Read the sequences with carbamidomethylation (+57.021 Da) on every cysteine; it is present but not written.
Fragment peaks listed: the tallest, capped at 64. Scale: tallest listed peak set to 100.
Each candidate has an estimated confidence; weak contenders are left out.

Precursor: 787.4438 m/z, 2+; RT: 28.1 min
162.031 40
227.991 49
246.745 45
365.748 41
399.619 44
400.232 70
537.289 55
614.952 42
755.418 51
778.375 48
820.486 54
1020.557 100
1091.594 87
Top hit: LGQALAAEVIAHPGAR
Certainty: 0.90
PTMs: none; Elemental formula: C69H116N22O20; Calculated mass: 1572.8736 Da; Mass error: -0.4 ppm; Explained intensity: 50%; Protein: Putative sugar kinase YdjH (ydjH, A0A0D8FYT1); Location: 300-315; Organism: Ferrimicrobium acidiphilum; Precursor neutral mass: 1572.873 Da; Order taken from the database: L1-L5, A7-E8, V9-A11, P13-R16
Peak labels: y4 400.232; y5 537.289; y8 820.486; y10 1020.557; y11 1091.594

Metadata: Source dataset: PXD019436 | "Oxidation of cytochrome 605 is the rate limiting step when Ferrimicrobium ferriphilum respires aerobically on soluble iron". organism=Ferrimicrobium acidiphilum DSM 19497. Conditions of this sample: strain: DSM 19497; material: cells. The proteins underwent trypsin digestion. Spectra were recorded on Orbitrap Fusion using HCD fragmentation.